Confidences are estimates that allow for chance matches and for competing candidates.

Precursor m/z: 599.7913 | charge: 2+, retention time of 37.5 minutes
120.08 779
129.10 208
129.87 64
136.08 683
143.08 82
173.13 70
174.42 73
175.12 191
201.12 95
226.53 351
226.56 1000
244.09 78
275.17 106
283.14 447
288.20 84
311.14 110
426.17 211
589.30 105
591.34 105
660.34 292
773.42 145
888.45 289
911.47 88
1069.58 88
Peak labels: {"275.17": "y2+", "589.30": "y5+", "660.34": "y6+", "773.42": "y7+", "888.45": "y8+", "311.14": "b2+", "426.17": "b3+", "129.10": "y1-H2O+", "283.14": "a2+", "143.08": "internal-AA", "244.09": "internal-NE", "120.08": "Imm-F", "136.08": "Imm-Y"}
Suggested sequence: FYDIAANEQK
Probability: 0.99
Formula: C54H79N13O18
Matched intensity: 62%
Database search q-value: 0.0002
Order not shown by the fragments: F1-Y2, A6-E8, Q9-K10

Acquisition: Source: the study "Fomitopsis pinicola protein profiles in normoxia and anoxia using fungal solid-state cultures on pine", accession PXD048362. Organism(s): Fomitopsis pinicola. Proteins were digested with trypsin. Instrument of acquisition: Orbitrap Exploris 480.